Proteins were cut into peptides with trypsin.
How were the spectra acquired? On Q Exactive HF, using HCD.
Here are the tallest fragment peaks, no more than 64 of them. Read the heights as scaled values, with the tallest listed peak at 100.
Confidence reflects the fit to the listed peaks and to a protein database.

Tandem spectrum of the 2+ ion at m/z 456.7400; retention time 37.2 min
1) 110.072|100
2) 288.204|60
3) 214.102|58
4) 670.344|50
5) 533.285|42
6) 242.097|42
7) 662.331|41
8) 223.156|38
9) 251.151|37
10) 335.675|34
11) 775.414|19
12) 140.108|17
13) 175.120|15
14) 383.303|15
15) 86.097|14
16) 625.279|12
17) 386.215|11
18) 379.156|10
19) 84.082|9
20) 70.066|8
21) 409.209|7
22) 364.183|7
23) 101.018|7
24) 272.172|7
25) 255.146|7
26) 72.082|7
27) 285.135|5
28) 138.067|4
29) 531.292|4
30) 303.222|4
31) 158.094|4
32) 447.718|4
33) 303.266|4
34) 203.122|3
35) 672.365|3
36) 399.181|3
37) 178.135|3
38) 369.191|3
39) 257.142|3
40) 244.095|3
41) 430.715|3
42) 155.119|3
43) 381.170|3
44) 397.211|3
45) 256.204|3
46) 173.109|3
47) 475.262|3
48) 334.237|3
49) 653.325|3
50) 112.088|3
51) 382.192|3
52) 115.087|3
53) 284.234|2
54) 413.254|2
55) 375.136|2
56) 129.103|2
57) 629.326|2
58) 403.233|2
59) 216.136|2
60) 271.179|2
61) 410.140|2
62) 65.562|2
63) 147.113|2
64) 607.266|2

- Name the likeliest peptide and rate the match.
  1) HLMQDLR | 99%

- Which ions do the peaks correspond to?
  immonium L/I (86.10) | immonium H (110.07) | immonium R-NH3 (112.09) | y1-NH3 (158.09) | y1 (175.12) | a2 (223.16) | int. QD (244.10) | b2 (251.15) | y4-H2O++ (257.14) | y2-NH3 (271.18) | y2 (288.20) | b3-H2O (364.18) | int. MQD (375.14) | b3 (382.19) | y3 (403.23) | y4 (531.29) | b5-H2O (607.27) | b5 (625.28) | y5 (662.33) | y6 (775.41)